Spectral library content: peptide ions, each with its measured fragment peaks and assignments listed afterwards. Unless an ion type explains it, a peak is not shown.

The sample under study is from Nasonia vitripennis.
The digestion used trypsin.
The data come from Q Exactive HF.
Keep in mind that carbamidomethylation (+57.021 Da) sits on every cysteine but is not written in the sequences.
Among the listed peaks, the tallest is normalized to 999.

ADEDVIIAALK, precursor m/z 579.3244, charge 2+
84.045(138) (E-18 immonium) / 84.081(146) (K-17 immonium) / 86.097(999) (L/I immonium) / 88.040(89) (D immonium) / 102.055(367) (E immonium)
129.102(350) (y1-18) / 130.086(180) (y1-17) / 147.112(533) (y1) / 159.076(402) (a2) / 187.071(754) (b2)
199.180(105) (internal-II-28) / 217.080(161) (internal-DE-28) / 227.065(98) (internal-DE-18) / 227.175(128) (internal-II) / 245.075(615) (internal-DE)
256.165(102) (internal-IAA) / 260.196(333) (y2) / 298.103(186) (b3-18) / 316.113(121) (b3) / 328.185(76) (internal-DVI)
331.232(192) (y3) / 344.143(88) (internal-EDV) / 360.103(153) (internal-DED) / 369.247(179) (internal-IIAA) / 402.270(397) (y4)
413.127(78) (b4-18) / 502.212(74) (a5) / 515.353(492) (y5) / 530.206(80) (b5) / 628.438(735) (y6)
842.533(359) (y8) / 971.576(178) (y9)
ID confidence: 99%

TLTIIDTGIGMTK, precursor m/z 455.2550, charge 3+
129.102(336) (y1-18) / 130.086(123) (y1-17) / 143.118(161) (internal-GI-28) / 147.113(264) (y1) / 171.113(25) (internal-GI)
187.144(999) (a2) / 197.127(60) (b2-18) / 201.123(144) (internal-ID-28) / 215.139(363) (b2) / 228.135(47) (internal-GIG)
229.117(85) (internal-ID) / 230.149(57) (y2-18) / 248.160(202) (y2) / 298.175(192) (b3-18) / 316.189(107) (b3)
379.198(24) (y3) / 411.259(138) (b4-18) / 429.269(57) (b4) / 436.222(436) (y4) / 549.304(110) (y5)
606.325(197) (y6) / 707.370(88) (y7) / 804.388(64) (y8-18) / 822.404(100) (y8) / 917.477(92) (y9-18)
935.479(54) (y9)
ID confidence: 99%

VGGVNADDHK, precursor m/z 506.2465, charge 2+
72.081(999) (V immonium) / 84.081(82) (K-17 immonium) / 110.072(78) (H immonium) / 129.102(479) (a2) / 147.113(70) (y1)
157.097(264) (b2) / 186.124(46) (a3) / 214.118(443) (b3) / 266.159(62) (y2-18) / 284.172(311) (y2)
399.199(82) (y3) / 428.197(60) (y8^2+) / 456.710(254) (y9^2+) / 585.259(163) (y5) / 682.285(82) (y6-17)
699.306(467) (y6) / 855.388(82) (y8) / 912.413(178) (y9)
ID confidence: 99%